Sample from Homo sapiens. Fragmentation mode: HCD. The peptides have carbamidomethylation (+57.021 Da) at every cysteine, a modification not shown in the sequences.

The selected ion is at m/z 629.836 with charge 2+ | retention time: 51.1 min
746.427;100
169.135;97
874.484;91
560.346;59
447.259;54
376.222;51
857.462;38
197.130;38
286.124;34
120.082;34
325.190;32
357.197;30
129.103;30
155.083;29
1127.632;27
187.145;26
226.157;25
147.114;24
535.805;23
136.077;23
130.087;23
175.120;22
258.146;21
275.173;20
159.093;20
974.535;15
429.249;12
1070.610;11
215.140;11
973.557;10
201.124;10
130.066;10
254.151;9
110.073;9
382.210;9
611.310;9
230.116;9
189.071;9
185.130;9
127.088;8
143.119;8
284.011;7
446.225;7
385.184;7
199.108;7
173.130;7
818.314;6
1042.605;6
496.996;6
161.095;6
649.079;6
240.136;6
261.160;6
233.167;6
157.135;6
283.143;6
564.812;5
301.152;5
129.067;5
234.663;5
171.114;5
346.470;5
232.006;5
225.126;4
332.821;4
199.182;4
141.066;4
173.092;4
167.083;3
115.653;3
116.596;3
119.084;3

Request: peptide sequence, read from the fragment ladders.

The precursor ion at m/z 629.836 carries charge 2+, so its neutral mass is 1257.657 Da.

y ladder, read from the C-terminal end, beginning with water plus a proton (19.018):
y1 147.114: +128.096 = K
y2 275.173: +128.059 = Q
y3 376.222: +101.049 = T
y4 447.259: +71.037 = A
y5 560.346: +113.087 = L/I
y6 746.427: +186.081 = W
y7 874.484: +128.057 = Q
y8 973.557: +99.073 = V
y9 1070.610: +97.053 = P
y10 1127.632: +57.022 = G
Whole peptide (MH+) minus the last y ion: 131.03 = M

Start at 1.007 (a proton) and follow the b series from the N-terminus:
b2 189.071: +188.064 = a gap consistent with G + M, or S + T
b3 286.124: +97.053 = P

So the match is MGPVQWLATQK, and its mass works out to 1257.654 Da. Telling L from I takes more than these masses.

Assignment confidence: confident, 99%
Fragment ions:
- y1 +K, 147.114
- y2 +Q, 275.173
- y3 +T, 376.222
- y4 +A, 447.259
- y5 +L, 560.346
- y6 +W, 746.427
- y7 +Q, 874.484
- y8 +V, 973.557
- y9 +P, 1070.610
- y9²⁺, 535.805
- y10 +G, 1127.632
- b2 +MG, 189.071
- b3 +P, 286.124
- y1-H2O, 129.103
- y1-NH3, 130.087
- y2-NH3, 258.146
- y4-H2O, 429.249
- y7-NH3, 857.462
- internal GP-CO, 127.088
- internal GP, 155.083
- internal LA-CO, 157.135
- internal PV-CO, 169.135
- internal AT, 173.092
- internal LA, 185.130
- internal PV, 197.130
- internal TQ, 230.116
- internal GPV, 254.151
- internal ATQ-H2O, 283.143
- internal ATQ, 301.152
- internal PVQ, 325.190
- internal GPVQ, 382.210
- immonium W, 159.093